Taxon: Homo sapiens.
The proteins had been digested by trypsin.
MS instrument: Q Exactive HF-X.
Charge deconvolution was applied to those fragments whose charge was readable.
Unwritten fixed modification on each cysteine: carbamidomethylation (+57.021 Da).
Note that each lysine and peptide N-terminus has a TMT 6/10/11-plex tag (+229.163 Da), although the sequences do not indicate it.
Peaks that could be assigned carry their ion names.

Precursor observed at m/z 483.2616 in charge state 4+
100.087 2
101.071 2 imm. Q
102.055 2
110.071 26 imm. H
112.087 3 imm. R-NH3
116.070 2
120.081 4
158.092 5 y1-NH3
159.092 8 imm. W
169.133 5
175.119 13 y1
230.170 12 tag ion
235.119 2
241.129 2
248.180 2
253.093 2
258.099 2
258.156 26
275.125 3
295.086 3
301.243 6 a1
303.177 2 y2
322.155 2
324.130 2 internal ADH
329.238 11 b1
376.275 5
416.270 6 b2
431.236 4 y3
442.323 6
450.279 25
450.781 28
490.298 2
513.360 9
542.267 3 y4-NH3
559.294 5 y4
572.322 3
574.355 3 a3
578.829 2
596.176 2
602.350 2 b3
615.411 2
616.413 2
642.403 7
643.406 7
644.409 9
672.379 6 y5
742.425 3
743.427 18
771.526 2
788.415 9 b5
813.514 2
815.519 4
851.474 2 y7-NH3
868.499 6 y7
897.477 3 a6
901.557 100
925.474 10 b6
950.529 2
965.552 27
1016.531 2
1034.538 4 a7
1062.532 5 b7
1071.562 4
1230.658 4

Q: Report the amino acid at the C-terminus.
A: The residue is arginine (R).

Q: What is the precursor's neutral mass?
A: Taking the proton mass 1.00728 off the m/z and then multiplying by 4 gives 1929.017 Da.

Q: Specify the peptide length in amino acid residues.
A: Number of residues: 14.

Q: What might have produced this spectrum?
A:
* VSWADHHPVLQQQR 0.99

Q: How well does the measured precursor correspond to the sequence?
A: The deviation from the calculated m/z of 483.2616 is 0.0 ppm.

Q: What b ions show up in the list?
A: b1, b2, b3, b5, b6 and b7.

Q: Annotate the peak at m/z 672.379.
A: Peak at m/z 672.379, assigned y5: the last 5 residues (LQQQR), charge 1+.